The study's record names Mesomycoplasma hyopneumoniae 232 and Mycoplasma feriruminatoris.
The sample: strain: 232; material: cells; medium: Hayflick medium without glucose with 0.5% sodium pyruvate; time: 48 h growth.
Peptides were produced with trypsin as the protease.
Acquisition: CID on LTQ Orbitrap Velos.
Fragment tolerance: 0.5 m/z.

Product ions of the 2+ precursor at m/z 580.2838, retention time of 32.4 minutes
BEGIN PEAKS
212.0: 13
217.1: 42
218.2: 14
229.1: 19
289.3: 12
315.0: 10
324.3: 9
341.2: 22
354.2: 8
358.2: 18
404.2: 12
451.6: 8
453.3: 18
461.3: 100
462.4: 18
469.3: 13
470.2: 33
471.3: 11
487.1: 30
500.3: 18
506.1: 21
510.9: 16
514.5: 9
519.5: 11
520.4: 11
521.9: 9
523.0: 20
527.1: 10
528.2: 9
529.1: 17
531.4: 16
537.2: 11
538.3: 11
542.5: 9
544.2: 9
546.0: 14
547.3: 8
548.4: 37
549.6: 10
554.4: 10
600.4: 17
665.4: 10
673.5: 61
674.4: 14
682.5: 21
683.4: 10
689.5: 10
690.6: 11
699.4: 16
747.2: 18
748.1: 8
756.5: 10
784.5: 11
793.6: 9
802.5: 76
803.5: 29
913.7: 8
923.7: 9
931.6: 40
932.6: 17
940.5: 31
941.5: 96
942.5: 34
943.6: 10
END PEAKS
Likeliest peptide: NNEEIVGDAAK
P(correct): 99%
Modified residues: none | Formula: C47H78N14O20 | Calculated mass: 1158.5517 Da | Cleavages seen: 8 of 10 | Species: Mesomycoplasma hyopneumoniae | Observed mass: 1158.553 Da | Stretches of unproven order: A10-K11
Peak labels:
218.2  y2+
289.3  y3+
404.2  y4+
461.3  y5+
673.5  y7+
802.5  y8+
931.6  y9+
229.1  b2+
358.2  b3+
487.1  b4+
600.4  b5+
699.4  b6+
212.0  b2-NH3+
341.2  b3-NH3+
469.3  b4-H2O+
470.2  b4-NH3+
462.4  y5+ isotope
471.3  b4-NH3+ isotope
674.4  y7+ isotope
803.5  y8+ isotope
932.6  y9+ isotope